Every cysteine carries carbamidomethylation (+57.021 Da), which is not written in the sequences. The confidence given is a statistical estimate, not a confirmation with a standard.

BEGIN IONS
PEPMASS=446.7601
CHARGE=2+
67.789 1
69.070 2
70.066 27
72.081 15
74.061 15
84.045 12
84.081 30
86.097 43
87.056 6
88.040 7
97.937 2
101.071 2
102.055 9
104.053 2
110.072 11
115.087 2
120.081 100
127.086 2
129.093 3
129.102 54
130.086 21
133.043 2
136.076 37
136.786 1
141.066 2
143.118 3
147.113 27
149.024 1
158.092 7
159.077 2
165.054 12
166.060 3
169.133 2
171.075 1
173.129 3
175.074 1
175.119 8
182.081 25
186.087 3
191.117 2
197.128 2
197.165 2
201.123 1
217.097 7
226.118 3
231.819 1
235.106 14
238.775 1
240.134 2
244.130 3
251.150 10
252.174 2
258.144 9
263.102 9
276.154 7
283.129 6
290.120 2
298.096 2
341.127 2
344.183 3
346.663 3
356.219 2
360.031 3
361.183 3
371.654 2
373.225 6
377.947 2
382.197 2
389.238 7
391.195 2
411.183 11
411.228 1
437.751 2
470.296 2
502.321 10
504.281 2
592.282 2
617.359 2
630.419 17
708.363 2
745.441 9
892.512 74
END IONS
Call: FDKLLEK - 99%
Mods: none
Monoisotopic mass: 891.5066 Da
Precursor error: -1.0 ppm
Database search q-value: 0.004
Observed mass: 891.506 Da
Assignments: 147.113 [y1], 276.154 [y2], 389.238 [y3], 502.321 [y4], 630.419 [y5], 745.441 [y6], 373.225 [y6++], 263.102 [b2], 391.195 [b3], 504.281 [b4], 617.359 [b5], 129.102 [y1-H2O], 130.086 [y1-NH3], 258.144 [y2-H2O], 244.130 [b4-NH3++], 235.106 [a2], 437.751 [precursor-H2O++], 892.512 [precursor], 356.219 [internal-LLE], 470.296 [internal-DKLL], 84.045 [imm E-H2O], 84.081 [imm K-NH3], 86.097 [imm L/I], 88.040 [imm D], 102.055 [imm E], 120.081 [imm F]

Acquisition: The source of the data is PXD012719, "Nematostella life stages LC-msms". Sample organism: Nematostella vectensis. Enzyme used for proteolysis: trypsin. The instrument used was Q Exactive. Fragments with a clear isotope pattern were recalculated as singly charged ions.